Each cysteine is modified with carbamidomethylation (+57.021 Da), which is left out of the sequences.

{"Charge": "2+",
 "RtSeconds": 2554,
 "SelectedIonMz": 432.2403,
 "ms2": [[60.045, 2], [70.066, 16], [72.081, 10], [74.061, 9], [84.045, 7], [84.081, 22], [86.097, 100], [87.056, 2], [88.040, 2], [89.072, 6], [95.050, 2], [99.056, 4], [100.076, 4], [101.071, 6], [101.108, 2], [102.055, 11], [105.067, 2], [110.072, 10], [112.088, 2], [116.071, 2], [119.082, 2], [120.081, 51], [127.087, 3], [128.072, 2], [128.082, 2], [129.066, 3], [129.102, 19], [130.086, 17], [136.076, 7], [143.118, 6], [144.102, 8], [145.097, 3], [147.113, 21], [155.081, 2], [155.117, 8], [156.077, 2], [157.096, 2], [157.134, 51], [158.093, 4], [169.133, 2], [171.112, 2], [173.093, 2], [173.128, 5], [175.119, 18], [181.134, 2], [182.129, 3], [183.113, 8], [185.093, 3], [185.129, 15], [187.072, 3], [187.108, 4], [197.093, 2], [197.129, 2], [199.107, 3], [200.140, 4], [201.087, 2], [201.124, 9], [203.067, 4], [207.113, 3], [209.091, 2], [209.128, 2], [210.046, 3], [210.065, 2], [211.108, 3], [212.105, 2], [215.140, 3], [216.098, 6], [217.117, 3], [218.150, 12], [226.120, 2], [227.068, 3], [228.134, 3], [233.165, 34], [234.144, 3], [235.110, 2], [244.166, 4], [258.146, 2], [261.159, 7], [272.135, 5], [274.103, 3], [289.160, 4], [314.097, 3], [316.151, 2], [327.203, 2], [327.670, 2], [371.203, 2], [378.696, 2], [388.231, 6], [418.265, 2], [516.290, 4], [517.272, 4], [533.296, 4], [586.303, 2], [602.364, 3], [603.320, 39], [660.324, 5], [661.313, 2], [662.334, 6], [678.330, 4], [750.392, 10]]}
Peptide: LFSQVNR - very strong, 99%
Modified residues: none | Theoretical neutral mass: 862.4661 Da | Bond coverage: 6 of 6 | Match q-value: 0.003 | Protein match: Nematode cuticle collagen N-terminal domain-containing protein (col-124, Q9NAR3)
Labelled peaks:
* 175.119 = y1
* 289.160 = y2
* 388.231 = y3
* 516.290 = y4
* 603.320 = y5
* 750.392 = y6
* 261.159 = b2
* 158.093 = y1-NH3
* 272.135 = y2-NH3
* 371.203 = y3-NH3
* 586.303 = y5-NH3
* 233.165 = a2
* 60.045 = immonium S
* 72.081 = immonium V
* 84.045 = immonium Q-NH3
* 86.097 = immonium L/I
* 87.056 = immonium N
* 101.071 = immonium Q
* 112.088 = immonium R-NH3
* 120.081 = immonium F

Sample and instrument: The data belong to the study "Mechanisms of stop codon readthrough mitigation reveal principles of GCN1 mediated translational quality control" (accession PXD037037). Organisms in this study: Caenorhabditis elegans and Homo sapiens. Enzyme: trypsin. How were the spectra acquired? On Q Exactive HF, using HCD.